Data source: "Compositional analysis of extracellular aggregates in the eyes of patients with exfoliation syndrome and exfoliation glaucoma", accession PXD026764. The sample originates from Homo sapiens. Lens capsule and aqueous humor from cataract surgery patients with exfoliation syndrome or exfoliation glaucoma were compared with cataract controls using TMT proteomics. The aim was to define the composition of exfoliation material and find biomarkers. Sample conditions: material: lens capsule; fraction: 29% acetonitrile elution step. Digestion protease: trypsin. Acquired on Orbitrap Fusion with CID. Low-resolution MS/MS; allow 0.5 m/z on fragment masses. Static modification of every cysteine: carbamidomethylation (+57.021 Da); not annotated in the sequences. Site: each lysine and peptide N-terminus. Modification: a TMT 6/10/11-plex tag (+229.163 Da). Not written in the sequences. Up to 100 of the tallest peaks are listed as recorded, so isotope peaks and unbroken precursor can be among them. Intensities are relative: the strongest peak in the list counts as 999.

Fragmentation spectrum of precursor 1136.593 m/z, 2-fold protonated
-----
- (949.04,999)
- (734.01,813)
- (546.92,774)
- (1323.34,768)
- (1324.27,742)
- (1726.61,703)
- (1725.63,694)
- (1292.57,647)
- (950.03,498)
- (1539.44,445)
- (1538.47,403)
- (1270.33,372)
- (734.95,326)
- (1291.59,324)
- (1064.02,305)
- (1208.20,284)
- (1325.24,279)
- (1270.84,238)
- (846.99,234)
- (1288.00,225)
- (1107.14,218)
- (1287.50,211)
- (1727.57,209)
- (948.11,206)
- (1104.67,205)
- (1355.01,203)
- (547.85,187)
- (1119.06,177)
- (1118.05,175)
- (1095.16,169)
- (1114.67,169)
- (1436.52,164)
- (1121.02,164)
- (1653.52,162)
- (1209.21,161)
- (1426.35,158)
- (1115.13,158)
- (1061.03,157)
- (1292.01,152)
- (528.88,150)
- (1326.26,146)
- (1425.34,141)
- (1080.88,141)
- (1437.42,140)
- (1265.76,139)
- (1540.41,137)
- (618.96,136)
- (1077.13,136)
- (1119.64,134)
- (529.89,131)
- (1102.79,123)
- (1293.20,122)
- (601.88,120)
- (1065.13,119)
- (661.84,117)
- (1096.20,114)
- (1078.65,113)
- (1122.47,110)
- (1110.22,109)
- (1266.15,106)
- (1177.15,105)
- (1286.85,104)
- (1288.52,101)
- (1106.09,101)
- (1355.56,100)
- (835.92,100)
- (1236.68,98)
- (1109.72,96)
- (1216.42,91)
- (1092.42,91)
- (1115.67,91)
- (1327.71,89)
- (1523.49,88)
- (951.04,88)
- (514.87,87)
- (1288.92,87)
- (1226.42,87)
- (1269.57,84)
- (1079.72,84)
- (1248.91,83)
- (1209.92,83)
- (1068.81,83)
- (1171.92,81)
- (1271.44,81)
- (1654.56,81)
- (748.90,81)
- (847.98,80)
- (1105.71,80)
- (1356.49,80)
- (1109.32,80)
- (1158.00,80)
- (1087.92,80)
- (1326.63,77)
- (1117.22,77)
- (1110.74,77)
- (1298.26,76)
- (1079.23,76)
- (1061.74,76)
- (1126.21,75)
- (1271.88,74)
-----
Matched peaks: y4-H2O = 528.88; y4 = 546.92; y4 13C = 547.85; b3 = 618.96; y5 = 661.84; b4 = 734.01; b4 13C = 734.95; y6 = 748.90; y7 = 835.92; b5 = 846.99; b5 13C = 847.98; b6 = 948.11; y8 = 949.04; y8 13C = 950.03; y9 = 1064.02; y9 13C = 1065.13; b7-H2O = 1077.13; b7 = 1095.16; b7 13C = 1096.20; y10 = 1177.15; b8 = 1208.20; b8 13C = 1209.21; b9 = 1323.34; y11 = 1324.27; y11 13C = 1325.24; y12 = 1425.34; b10 = 1436.52; b10 13C = 1437.42; b11 = 1523.49; y13 = 1538.47; y13 13C = 1539.44; y14 = 1653.52; y14 13C = 1654.56; b13 = 1725.63; b13 13C = 1726.61
Potential peptides:
1. FLEN(deam)LTFLDLSSN(deam)QLMR (confidence 90%)
2. FLEN(deam)LTFLDLSSNQ(deam)LMR (confidence 5%)
The fragments leave the site open.
Modifications: deamidation on N4 and deamidation on N13 | Elemental formula: C99[13C]4H163N22[15N]O32S | Calculated mass: 2271.1660 Da | Share of listed intensity explained: 56% | Bonds covered: 11 of 16 | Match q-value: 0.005 | Protein: Leucine-rich repeat, immunoglobulin-like domain and transmembrane domain-containing protein 1 (LRIT1, Q9P2V4) | Protein's organism: Homo sapiens | Neutral mass: 2271.171 Da | Order taken from the database: F1-E3, Q14-R17